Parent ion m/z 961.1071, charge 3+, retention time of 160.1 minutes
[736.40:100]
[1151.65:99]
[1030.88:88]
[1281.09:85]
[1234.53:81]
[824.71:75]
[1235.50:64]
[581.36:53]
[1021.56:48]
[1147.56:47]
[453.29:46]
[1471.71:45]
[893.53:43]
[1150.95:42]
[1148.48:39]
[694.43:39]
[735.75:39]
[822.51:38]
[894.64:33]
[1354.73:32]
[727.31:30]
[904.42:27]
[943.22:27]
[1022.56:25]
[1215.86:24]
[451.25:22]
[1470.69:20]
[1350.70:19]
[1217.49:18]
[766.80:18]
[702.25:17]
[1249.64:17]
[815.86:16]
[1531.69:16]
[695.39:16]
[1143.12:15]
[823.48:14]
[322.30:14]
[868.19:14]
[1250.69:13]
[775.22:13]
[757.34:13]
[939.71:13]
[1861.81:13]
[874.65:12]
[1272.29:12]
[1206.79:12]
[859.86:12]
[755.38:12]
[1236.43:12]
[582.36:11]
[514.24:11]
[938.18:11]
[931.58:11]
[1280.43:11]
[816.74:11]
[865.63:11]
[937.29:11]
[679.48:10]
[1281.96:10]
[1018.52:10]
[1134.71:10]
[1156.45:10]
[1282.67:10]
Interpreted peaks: y2 at 322.30, y3 at 453.29, y4 at 581.36, y4 isotope at 582.36, y5 at 694.43, y5 isotope at 695.39, b11++ at 702.25, b5-H2O or b12-H2O++ at 757.34, b12++ or y13-H2O++ at 766.80, y6 at 822.51, y6 isotope at 823.48, y14++ at 824.71, b14-H2O++ at 865.63, y15++ at 868.19, b14++ at 874.65, y7 at 893.53, b6 at 904.42, b7 at 1018.52, y8 at 1021.56, y8 isotope at 1022.56, b17++ at 1030.88, y9 at 1134.71, b8 at 1147.56, b8 isotope at 1148.48, b19++ at 1150.95, b9-NH3 at 1217.49, b9 at 1234.53, b9 isotope at 1235.50, y10 at 1249.64, y10 isotope at 1250.69, b21++ at 1280.43, y11 at 1350.70, b12 at 1531.69
Suggested sequence: [+229.1629]-ADDDEENESPAETDLQAQLQMFR
Reliability: 99%
PTMs: a TMT 6/10/11-plex tag on the N-terminus | Molecular formula: C116[13C]4H186N31[15N]O48S | Share of listed intensity explained: 56% | Protein: F-box only protein 9 (FBXO9, Q9UK97) | Residues: 25-47 | Protein's organism: Homo sapiens

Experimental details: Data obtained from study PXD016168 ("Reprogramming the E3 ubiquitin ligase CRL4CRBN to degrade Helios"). Sample from Homo sapiens. The sample: run type: fraction series; strain: Jurkat; material: cells; health: T-cell acute lymphoblastic leukemia cell line; time: 4 hours; tmt channels: vehicle (DMSO) x3, ALV1 1 µM, ALV2 1 µM; fraction: 16. The protease here was trypsin. Fragmentation was carried out by CID, with Orbitrap Fusion Lumos as the instrument. MS2 resolution: low (0.5 m/z tolerance).